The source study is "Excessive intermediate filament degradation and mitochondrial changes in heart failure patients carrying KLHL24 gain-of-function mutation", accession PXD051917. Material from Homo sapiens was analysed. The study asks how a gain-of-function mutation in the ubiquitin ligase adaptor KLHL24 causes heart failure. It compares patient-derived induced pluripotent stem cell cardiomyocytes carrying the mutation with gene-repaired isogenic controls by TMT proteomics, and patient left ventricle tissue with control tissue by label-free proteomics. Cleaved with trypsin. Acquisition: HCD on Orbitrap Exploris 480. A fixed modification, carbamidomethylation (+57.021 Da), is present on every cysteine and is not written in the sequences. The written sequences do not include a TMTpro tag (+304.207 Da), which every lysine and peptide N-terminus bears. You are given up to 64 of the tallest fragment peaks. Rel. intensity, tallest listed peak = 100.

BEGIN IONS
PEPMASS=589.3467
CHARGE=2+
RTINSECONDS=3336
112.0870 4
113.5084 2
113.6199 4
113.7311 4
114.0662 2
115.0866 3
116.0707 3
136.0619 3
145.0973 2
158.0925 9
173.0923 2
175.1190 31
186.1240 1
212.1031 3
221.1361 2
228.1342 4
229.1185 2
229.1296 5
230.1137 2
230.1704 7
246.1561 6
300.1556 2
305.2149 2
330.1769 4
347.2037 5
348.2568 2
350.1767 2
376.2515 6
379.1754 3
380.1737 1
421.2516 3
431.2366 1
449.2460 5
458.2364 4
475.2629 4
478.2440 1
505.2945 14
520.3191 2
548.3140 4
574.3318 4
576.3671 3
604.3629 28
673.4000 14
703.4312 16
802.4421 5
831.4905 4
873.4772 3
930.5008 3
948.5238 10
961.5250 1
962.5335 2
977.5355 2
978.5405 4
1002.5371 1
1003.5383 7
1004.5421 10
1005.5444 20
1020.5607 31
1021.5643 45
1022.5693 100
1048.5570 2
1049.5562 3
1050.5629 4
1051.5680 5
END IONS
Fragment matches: imm. R-NH3 = 112.0870, y1-NH3 = 158.0925, y1 = 175.1190, y2-NH3 = 229.1296, y2 = 246.1561, intact tag = 305.2149, y3-NH3 = 330.1769, y3 = 347.2037, a1 = 348.2568, b1 = 376.2515, y4-NH3 = 458.2364, y4 = 475.2629, b2 = 505.2945, y5 = 574.3318, a3 = 576.3671, b3 = 604.3629, y6 = 673.4000, b4 = 703.4312, y7 = 802.4421, b5 = 831.4905
Sequences that fit:
#1 AEVVQTAR - 0.99
Modified residues: only the fixed ones; Calculated mass: 1176.6787 Da; Mass error: +0.1 ppm; Explained intensity: 34%; Backbone bonds with an ion: 7 of 7; From protein: Protein unc-45 homolog B (UNC45B, Q8IWX7); Protein's organism: Homo sapiens; Precursor neutral mass: 1176.679 Da; Residues the ladder does not order: none